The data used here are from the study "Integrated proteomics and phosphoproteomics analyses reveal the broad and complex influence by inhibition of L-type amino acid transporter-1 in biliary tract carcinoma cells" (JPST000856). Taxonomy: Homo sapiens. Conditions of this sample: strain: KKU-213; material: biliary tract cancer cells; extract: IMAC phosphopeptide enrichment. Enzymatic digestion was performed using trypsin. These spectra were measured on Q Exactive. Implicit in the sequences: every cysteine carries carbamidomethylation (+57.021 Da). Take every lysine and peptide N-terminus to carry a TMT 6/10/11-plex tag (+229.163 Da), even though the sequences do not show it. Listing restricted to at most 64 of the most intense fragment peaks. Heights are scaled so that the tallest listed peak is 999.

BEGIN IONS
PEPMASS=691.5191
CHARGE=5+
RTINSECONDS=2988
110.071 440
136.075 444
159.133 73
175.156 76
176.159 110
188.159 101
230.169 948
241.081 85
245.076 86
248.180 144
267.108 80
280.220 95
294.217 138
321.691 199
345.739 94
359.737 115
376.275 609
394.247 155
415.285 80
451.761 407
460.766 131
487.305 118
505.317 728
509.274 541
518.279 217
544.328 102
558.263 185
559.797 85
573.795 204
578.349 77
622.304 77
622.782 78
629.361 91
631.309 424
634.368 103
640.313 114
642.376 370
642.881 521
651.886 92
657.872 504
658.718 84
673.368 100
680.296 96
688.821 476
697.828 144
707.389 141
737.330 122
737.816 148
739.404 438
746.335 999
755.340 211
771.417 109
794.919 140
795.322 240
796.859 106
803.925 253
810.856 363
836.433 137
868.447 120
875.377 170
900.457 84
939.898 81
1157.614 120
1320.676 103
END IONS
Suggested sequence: KMS[Phospho]DDEDDDEEEYGKEEHEK
Estimated confidence: 99%
Mods: phosphorylation on S3 | Theoretical neutral mass: 3452.5626 Da | Mass error: -1.0 ppm | From protein: Transcription elongation factor SPT6 (SUPT6H, Q7KZ85) | Location: 123-142 | Precursor neutral mass: 3452.559 Da | Residues the ladder does not order: S3-D5
Peaks accounted for: 110.071 [H immonium], 136.075 [Y immonium], 230.169 [intact tag], 245.076 [int DE], 267.108 [int EH], 294.217 [b1^2+], 321.691 [y3^2+], 359.737 [b2^2+], 376.275 [y1], 394.247 [b3-H3PO4^2+], 415.285 [int GK], 451.761 [b4-H3PO4^2+], 487.305 [y2-H2O], 505.317 [y2], 509.274 [b5-H3PO4^2+], 544.328 [int GKE], 558.263 [b5^2+], 573.795 [b6-H3PO4^2+], 578.349 [int YGK], 622.782 [b6^2+], 629.361 [y6^2+], 631.309 [b7-H3PO4^2+], 642.376 [y3], 657.872 [y7^2+], 673.368 [int GKEE], 680.296 [b7^2+], 688.821 [b8-H3PO4^2+], 707.389 [int EYGK], 737.816 [b8^2+], 739.404 [y8^2+], 746.335 [b9-H3PO4^2+], 771.417 [y4], 794.919 [y9-H2O^2+], 795.322 [b9^2+], 803.925 [y9^2+], 810.856 [b10-H3PO4^2+], 868.447 [y10^2+], 875.377 [b11-H3PO4^2+], 900.457 [y5], 939.898 [b12-H3PO4^2+]